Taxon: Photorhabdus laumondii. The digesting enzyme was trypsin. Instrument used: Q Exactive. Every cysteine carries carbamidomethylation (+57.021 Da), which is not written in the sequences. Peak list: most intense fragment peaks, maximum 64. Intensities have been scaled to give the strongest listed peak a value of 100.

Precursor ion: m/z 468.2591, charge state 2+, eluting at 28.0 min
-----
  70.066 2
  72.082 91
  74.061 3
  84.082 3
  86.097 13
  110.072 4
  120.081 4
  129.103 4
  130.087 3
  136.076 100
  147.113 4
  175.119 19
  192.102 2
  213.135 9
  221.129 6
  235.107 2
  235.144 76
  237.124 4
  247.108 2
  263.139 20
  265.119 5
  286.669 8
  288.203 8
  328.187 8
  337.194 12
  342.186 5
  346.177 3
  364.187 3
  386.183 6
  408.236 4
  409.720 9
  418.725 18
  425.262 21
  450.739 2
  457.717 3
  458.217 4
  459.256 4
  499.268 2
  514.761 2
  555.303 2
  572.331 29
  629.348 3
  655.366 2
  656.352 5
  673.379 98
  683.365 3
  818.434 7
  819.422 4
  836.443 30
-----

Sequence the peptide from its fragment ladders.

Precursor: m/z 468.2591; charge: 2+; neutral mass: 934.504 Da.

y ladder, starting at 19.018 for water plus a proton, read from the C-terminus:
y1 175.119: +156.101 = R
y2 288.203: +113.084 = L/I
y3 425.262: +137.059 = H
y4 572.331: +147.069 = F
y5 673.379: +101.048 = T
y6 836.443: +163.064 = Y
Delta mass, final y ion to intact peptide (MH+): 99.07 = V

Series: b; read from: N-terminus; start: a proton (1.007):
b2 263.139: +262.132 = perhaps V + Y (order unknown)
b3 364.187: +101.048 = T

Peptide match VYTFHLR; calc. mass 934.502 Da. The ladders do not distinguish L from I.

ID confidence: 99%
Fragment annotation: y1 +R = 175.12, y2 +L = 288.20, y3 +H = 425.26, y4 +F = 572.33, y4++ = 286.67, y5 +T = 673.38, y5++ = 337.19, y6 +Y = 836.44, y6++ = 418.73, b2 +VY = 263.14, b3 +T = 364.19, y3-NH3 = 408.24, y4-NH3 = 555.30, y5-H2O = 655.37, y5-NH3 = 656.35, y5-H2O++ = 328.19, y6-H2O = 818.43, y6-NH3 = 819.42, y6-H2O++ = 409.72, b3-H2O = 346.18, a2 = 235.14, p-H2O++ = 459.26, int(YT-CO) = 237.12, int(YT-H2O) = 247.11, int(YT) = 265.12, int(TFH) = 386.18, int(TFHL) = 499.27, imm(V) = 72.08, imm(T) = 74.06, imm(L/I) = 86.10, imm(H) = 110.07, imm(F) = 120.08, imm(Y) = 136.08